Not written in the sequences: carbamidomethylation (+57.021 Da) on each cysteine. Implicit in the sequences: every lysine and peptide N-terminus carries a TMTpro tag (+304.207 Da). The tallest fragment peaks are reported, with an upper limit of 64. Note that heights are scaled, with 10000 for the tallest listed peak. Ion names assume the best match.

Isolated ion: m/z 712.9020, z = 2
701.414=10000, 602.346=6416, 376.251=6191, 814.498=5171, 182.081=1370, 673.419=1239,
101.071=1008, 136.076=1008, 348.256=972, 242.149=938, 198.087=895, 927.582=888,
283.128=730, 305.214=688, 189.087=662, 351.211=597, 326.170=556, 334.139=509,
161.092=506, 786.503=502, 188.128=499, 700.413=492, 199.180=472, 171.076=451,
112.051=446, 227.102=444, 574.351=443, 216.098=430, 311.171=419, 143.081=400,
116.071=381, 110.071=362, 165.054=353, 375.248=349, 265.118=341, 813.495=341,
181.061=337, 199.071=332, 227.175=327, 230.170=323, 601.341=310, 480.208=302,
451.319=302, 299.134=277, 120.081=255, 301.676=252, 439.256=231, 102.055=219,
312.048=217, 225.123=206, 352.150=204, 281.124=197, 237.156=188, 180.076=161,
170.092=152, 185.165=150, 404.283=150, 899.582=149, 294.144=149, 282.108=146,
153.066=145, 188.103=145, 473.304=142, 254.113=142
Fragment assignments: 182.081 [y1], 283.128 [y2], 376.251 [b1], 473.304 [b2], 602.346 [b3], 701.414 [b4], 814.498 [b5], 927.582 [b6], 265.118 [y2-H2O], 352.150 [y3-H2O], 480.208 [y4-H2O], 348.256 [a1], 574.351 [a3], 673.419 [a4], 786.503 [a5], 899.582 [a6], 161.092 [ST-CO internal], 171.076 [ST-H2O internal], 188.103 [QS-CO internal], 189.087 [ST internal], 198.087 [QS-H2O internal], 199.180 [LL-CO internal], 216.098 [QS internal], 227.102 [PE internal], 227.175 [LL internal], 242.149 [LQ internal], 326.170 [PEV internal], 439.256 [PEVL internal], 101.071 [Q immonium], 102.055 [E immonium], 136.076 [Y immonium], 305.214 [cleaved tag]
Putative peptide: APEVLLQSTY
Certainty: 99%
Close rivals: none
Modifications: only the fixed ones; Chemical formula: C59[13C]7H106N12[15N]2O20; Error: +0.8 ppm; Protein's organism: Homo sapiens; Cleavage: one end was not made by the enzyme; Order not shown by the fragments: Q7-S8

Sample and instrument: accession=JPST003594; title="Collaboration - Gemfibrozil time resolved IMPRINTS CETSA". The origin of the sample is Homo sapiens. Recorded for this sample: strain: PC3; fraction: 8. Protein digestion was performed with trypsin. Data were collected with HCD fragmentation on Q Exactive.